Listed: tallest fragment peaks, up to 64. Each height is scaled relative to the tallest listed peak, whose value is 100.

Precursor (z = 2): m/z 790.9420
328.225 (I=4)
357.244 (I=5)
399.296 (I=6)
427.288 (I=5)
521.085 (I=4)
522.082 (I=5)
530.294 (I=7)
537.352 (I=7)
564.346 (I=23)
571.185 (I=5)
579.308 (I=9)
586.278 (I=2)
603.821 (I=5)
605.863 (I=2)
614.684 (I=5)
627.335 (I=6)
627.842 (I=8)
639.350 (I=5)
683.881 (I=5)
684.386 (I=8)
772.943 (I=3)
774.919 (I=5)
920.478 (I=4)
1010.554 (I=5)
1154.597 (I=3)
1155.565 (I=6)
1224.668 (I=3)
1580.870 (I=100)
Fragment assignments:
328.23 b3
357.24 y3
399.30 a4
427.29 b4
564.35 b5
603.82 b11-H2O 2+
627.34 y11 2+
627.84 y11 2+ isotope
683.88 y12 2+
684.39 y12 2+ isotope
920.48 y8
1154.60 y10
1580.87 parent
First choice: TLLVHPFTNSNPLK
Conf.: fairly high
Monoisotopic mass: 1579.8722 Da
Matched intensity: 71%
Cleavages seen: 6 of 13
Protein match: Vacuolar membrane protease (PFF1, P38244)
Residues: 710-723
Organism: Saccharomyces cerevisiae
Stretches of unproven order: T1-L2, F7-N11, P12-K14

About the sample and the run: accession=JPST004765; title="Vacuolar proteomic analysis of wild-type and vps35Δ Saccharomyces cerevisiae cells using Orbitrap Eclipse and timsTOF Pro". Species: Saccharomyces cerevisiae. The sample: strain: BY4741; material: isolated vacuoles; genotype: wild type; time: stationary phase. Protein cleavage by trypsin.